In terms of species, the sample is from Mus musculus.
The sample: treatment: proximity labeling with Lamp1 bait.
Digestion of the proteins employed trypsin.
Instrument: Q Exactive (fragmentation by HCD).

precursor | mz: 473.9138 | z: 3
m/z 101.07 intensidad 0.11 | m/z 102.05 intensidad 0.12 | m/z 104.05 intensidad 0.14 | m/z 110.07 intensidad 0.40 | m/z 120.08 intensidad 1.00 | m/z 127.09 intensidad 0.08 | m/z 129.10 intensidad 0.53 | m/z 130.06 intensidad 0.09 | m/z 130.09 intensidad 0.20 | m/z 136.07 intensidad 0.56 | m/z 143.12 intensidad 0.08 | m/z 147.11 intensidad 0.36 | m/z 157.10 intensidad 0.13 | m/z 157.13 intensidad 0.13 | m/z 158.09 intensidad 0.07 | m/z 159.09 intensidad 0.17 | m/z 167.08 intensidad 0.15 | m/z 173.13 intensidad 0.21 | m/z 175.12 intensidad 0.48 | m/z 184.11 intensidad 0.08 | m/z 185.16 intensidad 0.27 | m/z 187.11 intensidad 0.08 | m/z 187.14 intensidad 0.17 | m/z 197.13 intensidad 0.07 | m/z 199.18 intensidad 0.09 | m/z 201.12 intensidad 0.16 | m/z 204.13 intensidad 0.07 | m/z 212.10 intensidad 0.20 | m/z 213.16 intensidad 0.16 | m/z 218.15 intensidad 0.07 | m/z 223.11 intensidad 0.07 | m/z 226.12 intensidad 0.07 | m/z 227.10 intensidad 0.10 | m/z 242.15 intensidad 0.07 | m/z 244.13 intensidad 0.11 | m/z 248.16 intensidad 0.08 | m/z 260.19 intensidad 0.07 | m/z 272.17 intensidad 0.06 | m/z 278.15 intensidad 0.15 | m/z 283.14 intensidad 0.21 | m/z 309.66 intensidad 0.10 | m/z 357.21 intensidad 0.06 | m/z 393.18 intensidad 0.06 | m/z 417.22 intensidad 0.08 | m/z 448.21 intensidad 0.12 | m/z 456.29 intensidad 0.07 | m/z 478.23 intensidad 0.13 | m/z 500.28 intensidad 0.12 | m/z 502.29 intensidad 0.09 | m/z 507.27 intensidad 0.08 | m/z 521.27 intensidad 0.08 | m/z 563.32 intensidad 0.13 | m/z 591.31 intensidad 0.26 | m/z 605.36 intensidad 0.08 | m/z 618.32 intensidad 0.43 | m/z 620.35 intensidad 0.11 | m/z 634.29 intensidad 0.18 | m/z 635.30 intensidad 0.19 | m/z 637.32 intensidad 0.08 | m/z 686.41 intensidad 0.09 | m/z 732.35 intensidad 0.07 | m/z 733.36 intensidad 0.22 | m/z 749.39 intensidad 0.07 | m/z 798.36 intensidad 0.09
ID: KDYALPNPSWTK
How sure: 0.99
Modifications: none
Monoisotopic mass: 1418.7194 Da
Error: +0.1 ppm
Intensity explained: 32%
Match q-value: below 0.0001
Measured neutral mass: 1418.720 Da
Order not shown by the fragments: K1-D2, S9-W10
Matched peaks:
m/z 101.07 intensidad 0.11 "?" | m/z 102.05 intensidad 0.12 "?" | m/z 104.05 intensidad 0.14 "?" | m/z 110.07 intensidad 0.40 "?" | m/z 120.08 intensidad 1.00 "?" | m/z 127.09 intensidad 0.08 "?" | m/z 129.10 intensidad 0.53 "y1-H2O" | m/z 130.06 intensidad 0.09 "?" | m/z 130.09 intensidad 0.20 "y1-NH3" | m/z 136.07 intensidad 0.56 "imm Y" | m/z 143.12 intensidad 0.08 "?" | m/z 147.11 intensidad 0.36 "y1" | m/z 157.10 intensidad 0.13 "?" | m/z 157.13 intensidad 0.13 "?" | m/z 158.09 intensidad 0.07 "?" | m/z 159.09 intensidad 0.17 "imm W" | m/z 167.08 intensidad 0.15 "?" | m/z 173.13 intensidad 0.21 "?" | m/z 175.12 intensidad 0.48 "?" | m/z 184.11 intensidad 0.08 "?" | m/z 185.16 intensidad 0.27 "?" | m/z 187.11 intensidad 0.08 "?" | m/z 187.14 intensidad 0.17 "?" | m/z 197.13 intensidad 0.07 "?" | m/z 199.18 intensidad 0.09 "?" | m/z 201.12 intensidad 0.16 "?" | m/z 204.13 intensidad 0.07 "?" | m/z 212.10 intensidad 0.20 "?" | m/z 213.16 intensidad 0.16 "?" | m/z 218.15 intensidad 0.07 "?" | m/z 223.11 intensidad 0.07 "?" | m/z 226.12 intensidad 0.07 "b2-H2O" | m/z 227.10 intensidad 0.10 "b2-NH3" | m/z 242.15 intensidad 0.07 "?" | m/z 244.13 intensidad 0.11 "b2" | m/z 248.16 intensidad 0.08 "y2" | m/z 260.19 intensidad 0.07 "?" | m/z 272.17 intensidad 0.06 "?" | m/z 278.15 intensidad 0.15 "?" | m/z 283.14 intensidad 0.21 "?" | m/z 309.66 intensidad 0.10 "y5²⁺" | m/z 357.21 intensidad 0.06 "?" | m/z 393.18 intensidad 0.06 "?" | m/z 417.22 intensidad 0.08 "?" | m/z 448.21 intensidad 0.12 "?" | m/z 456.29 intensidad 0.07 "?" | m/z 478.23 intensidad 0.13 "b4" | m/z 500.28 intensidad 0.12 "?" | m/z 502.29 intensidad 0.09 "?" | m/z 507.27 intensidad 0.08 "y9²⁺" | m/z 521.27 intensidad 0.08 "y4" | m/z 563.32 intensidad 0.13 "?" | m/z 591.31 intensidad 0.26 "b5" | m/z 605.36 intensidad 0.08 "?" | m/z 618.32 intensidad 0.43 "y5" | m/z 620.35 intensidad 0.11 "?" | m/z 634.29 intensidad 0.18 "?" | m/z 635.30 intensidad 0.19 "?" | m/z 637.32 intensidad 0.08 "?" | m/z 686.41 intensidad 0.09 "?" | m/z 732.35 intensidad 0.07 "y6" | m/z 733.36 intensidad 0.22 "?" | m/z 749.39 intensidad 0.07 "?" | m/z 798.36 intensidad 0.09 "?"